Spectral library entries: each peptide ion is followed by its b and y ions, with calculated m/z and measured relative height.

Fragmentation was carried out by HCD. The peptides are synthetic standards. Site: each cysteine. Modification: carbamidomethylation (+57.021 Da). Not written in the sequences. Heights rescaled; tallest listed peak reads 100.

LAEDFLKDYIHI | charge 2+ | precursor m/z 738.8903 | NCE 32
mz 132.102 intens 1 (y1+)
mz 185.128 intens 41 (b2+)
mz 269.161 intens 100 (y2+)
mz 314.171 intens 8 (b3+)
mz 382.245 intens 8 (y3+)
mz 394.719 intens 3 (y6++)
mz 429.198 intens 16 (b4+)
mz 524.795 intens 8 (y8++)
mz 545.308 intens 8 (y4+)
mz 548.271 intens 16 (b9++)
mz 576.266 intens 16 (b5+)
mz 582.308 intens 12 (y9++)
mz 646.830 intens 23 (y10++)
mz 660.335 intens 17 (y5+)
mz 673.343 intens 16 (b11++)
mz 682.348 intens 41 (y11++)
mz 689.350 intens 10 (b6+)
mz 788.430 intens 29 (y6+)
mz 817.445 intens 3 (b7+)
mz 901.514 intens 19 (y7+)
mz 932.472 intens 16 (b8+)
mz 1048.583 intens 11 (y8+)
mz 1095.536 intens 31 (b9+)
mz 1163.609 intens 15 (y9+)
mz 1208.620 intens 32 (b10+)
mz 1292.652 intens 12 (y10+)
mz 1345.679 intens 2 (b11+)
mz 1363.689 intens 4 (y11+)

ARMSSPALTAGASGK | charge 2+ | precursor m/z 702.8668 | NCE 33
mz 147.113 intens 35 (y1+)
mz 204.134 intens 76 (y2+)
mz 228.146 intens 9 (b2+)
mz 291.166 intens 100 (y3+)
mz 351.174 intens 6 (b7++)
mz 359.186 intens 2 (b3+)
mz 362.203 intens 25 (y4+)
mz 407.716 intens 13 (b8++)
mz 419.225 intens 52 (y5+)
mz 436.745 intens 2 (y10++)
mz 446.218 intens 3 (b4+)
mz 458.239 intens 27 (b9++)
mz 490.262 intens 42 (y6+)
mz 493.758 intens 8 (b10++)
mz 522.269 intens 22 (b11++)
mz 533.250 intens 18 (b5+)
mz 557.787 intens 2 (b12++)
mz 591.310 intens 32 (y7+)
mz 701.340 intens 45 (b7+)
mz 704.394 intens 10 (y8+)
mz 814.424 intens 57 (b8+)
mz 872.484 intens 22 (y10+)
mz 915.472 intens 29 (b9+)
mz 959.516 intens 15 (y11+)
mz 986.509 intens 28 (b10+)
mz 1043.530 intens 30 (b11+)
mz 1046.548 intens 6 (y12+)
mz 1114.567 intens 43 (b12+)
mz 1177.588 intens 10 (y13+)
mz 1201.599 intens 25 (b13+)
mz 1258.621 intens 21 (b14+)

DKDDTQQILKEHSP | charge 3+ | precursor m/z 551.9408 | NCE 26
mz 116.071 intens 73 (y1+)
mz 203.103 intens 45 (y2+)
mz 244.129 intens 18 (b2+)
mz 416.178 intens 9 (b7++)
mz 590.820 intens 18 (y10++)
mz 597.299 intens 18 (y5+)
mz 648.333 intens 36 (y11++)
mz 705.847 intens 73 (y12++)
mz 710.383 intens 27 (y6+)
mz 726.360 intens 45 (b12++)
mz 769.894 intens 100 (y13++)
mz 831.348 intens 18 (b7+)

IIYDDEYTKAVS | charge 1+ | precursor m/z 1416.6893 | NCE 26
mz 227.175 intens 23 (b2+)
mz 404.250 intens 80 (y4+)
mz 505.298 intens 84 (y5+)
mz 620.293 intens 16 (b5+)
mz 668.361 intens 39 (y6+)
mz 749.335 intens 91 (b6+)
mz 797.404 intens 27 (y7+)
mz 912.399 intens 69 (b7+)
mz 1013.446 intens 56 (b8+)
mz 1141.541 intens 44 (b9+)
mz 1212.578 intens 100 (b10+)
mz 1311.647 intens 60 (b11+)

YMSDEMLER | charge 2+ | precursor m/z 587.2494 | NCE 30
mz 175.119 intens 7 (y1+)
mz 295.111 intens 9 (b2+)
mz 304.162 intens 3 (y2+)
mz 382.143 intens 2 (b3+)
mz 417.246 intens 4 (y3+)
mz 548.286 intens 7 (y4+)
mz 677.329 intens 16 (y5+)
mz 792.356 intens 9 (y6+)
mz 879.388 intens 100 (y7+)
mz 1010.428 intens 18 (y8+)

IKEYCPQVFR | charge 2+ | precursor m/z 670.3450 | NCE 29
mz 175.119 intens 7 (y1+)
mz 242.186 intens 19 (b2+)
mz 322.187 intens 5 (y2+)
mz 371.229 intens 18 (b3+)
mz 534.292 intens 2 (b4+)
mz 549.314 intens 1 (y4+)
mz 613.803 intens 68 (y9++)
mz 646.367 intens 40 (y5+)
mz 694.323 intens 5 (b5+)
mz 806.398 intens 28 (y6+)
mz 969.461 intens 50 (y7+)
mz 1018.503 intens 2 (b8+)
mz 1098.504 intens 100 (y8+)
mz 1226.599 intens 4 (y9+)

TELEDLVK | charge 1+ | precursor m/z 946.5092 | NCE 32
mz 231.098 intens 36 (b2+)
mz 246.181 intens 14 (y2+)
mz 344.182 intens 26 (b3+)
mz 359.265 intens 50 (y3+)
mz 473.224 intens 23 (b4+)
mz 474.292 intens 41 (y4+)
mz 588.251 intens 85 (b5+)
mz 603.335 intens 22 (y5+)
mz 701.335 intens 100 (b6+)
mz 716.419 intens 35 (y6+)
mz 800.404 intens 50 (b7+)

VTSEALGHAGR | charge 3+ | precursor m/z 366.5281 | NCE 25
mz 175.119 intens 3 (y1+)
mz 201.123 intens 21 (b2+)
mz 220.622 intens 8 (y4++)
mz 232.140 intens 8 (y2+)
mz 249.133 intens 12 (y5++)
mz 303.178 intens 20 (y3+)
mz 305.675 intens 18 (y6++)
mz 341.193 intens 37 (y7++)
mz 405.714 intens 17 (y8++)
mz 440.236 intens 21 (y4+)
mz 449.230 intens 62 (y9++)
mz 497.258 intens 100 (y5+)
mz 499.754 intens 40 (y10++)
mz 610.342 intens 43 (y6+)
mz 681.379 intens 48 (y7+)
mz 810.422 intens 14 (y8+)
mz 897.454 intens 2 (y9+)

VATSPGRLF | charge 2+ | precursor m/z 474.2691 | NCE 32
mz 166.086 intens 7 (y1+)
mz 171.113 intens 36 (b2+)
mz 272.160 intens 6 (b3+)
mz 295.176 intens 40 (y5++)
mz 338.692 intens 4 (y6++)
mz 391.730 intens 2 (b8++)
mz 492.293 intens 10 (y4+)
mz 589.346 intens 100 (y5+)
mz 676.378 intens 40 (y6+)
mz 777.425 intens 69 (y7+)
mz 848.462 intens 30 (y8+)

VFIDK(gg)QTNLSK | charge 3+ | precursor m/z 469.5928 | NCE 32
mz 147.113 intens 45 (y1+)
mz 234.145 intens 86 (y2+)
mz 247.144 intens 75 (b2+)
mz 347.229 intens 32 (y3+)
mz 461.272 intens 39 (y4+)
mz 466.762 intens 34 (y7++)
mz 524.275 intens 37 (y8++)
mz 562.320 intens 93 (y5+)
mz 580.817 intens 35 (y9++)
mz 654.351 intens 16 (y10++)
mz 690.378 intens 72 (y6+)
mz 932.516 intens 32 (y7+)
mz 1047.543 intens 100 (y8+)
mz 1160.627 intens 5 (y9+)

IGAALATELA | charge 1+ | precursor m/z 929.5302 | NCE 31
mz 171.113 intens 6 (b2+)
mz 203.139 intens 7 (y2+)
mz 242.150 intens 26 (b3+)
mz 313.187 intens 100 (b4+)
mz 332.182 intens 4 (y3+)
mz 426.271 intens 35 (b5+)
mz 433.229 intens 3 (y4+)
mz 497.308 intens 21 (b6+)
mz 504.266 intens 2 (y5+)
mz 598.356 intens 8 (b7+)
mz 727.398 intens 31 (b8+)
mz 840.483 intens 5 (b9+)

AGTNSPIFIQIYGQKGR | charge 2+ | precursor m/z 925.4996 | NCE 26
mz 431.188 intens 25 (b5+)
mz 708.379 intens 50 (y6+)
mz 710.409 intens 100 (y12++)
mz 753.925 intens 25 (y13++)
mz 821.463 intens 25 (y7+)
mz 949.521 intens 75 (y8+)
mz 1062.605 intens 50 (y9+)
mz 1209.674 intens 50 (y10+)
mz 1419.811 intens 75 (y12+)

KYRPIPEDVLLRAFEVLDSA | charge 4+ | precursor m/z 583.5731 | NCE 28
mz 177.087 intens 42 (y2+)
mz 292.114 intens 7 (y3+)
mz 329.705 intens 2 (b5++)
mz 378.232 intens 1 (b6++)
mz 405.198 intens 1 (y4+)
mz 442.753 intens 5 (b7++)
mz 448.267 intens 1 (b3+)
mz 494.293 intens 1 (b12+++)
mz 500.267 intens 11 (b8++)
mz 549.801 intens 17 (b9++)
mz 566.995 intens 5 (b14+++)
mz 606.343 intens 9 (b10++)
mz 610.009 intens 84 (b15+++)
mz 617.346 intens 2 (y11++)
mz 643.031 intens 39 (b16+++)
mz 658.404 intens 5 (b5+)
mz 662.885 intens 3 (b11++)
mz 680.726 intens 5 (b17+++)
mz 719.069 intens 20 (b18+++)
mz 740.935 intens 4 (b12++)
mz 748.079 intens 2 (b19+++)
mz 776.454 intens 4 (b13++)
mz 849.988 intens 11 (b14++)
mz 884.499 intens 1 (b7+)
mz 914.509 intens 100 (b15++)
mz 964.044 intens 86 (b16++)
mz 999.526 intens 3 (b8+)
mz 1020.586 intens 6 (b17++)
mz 1078.099 intens 7 (b18++)
mz 1098.594 intens 2 (b9+)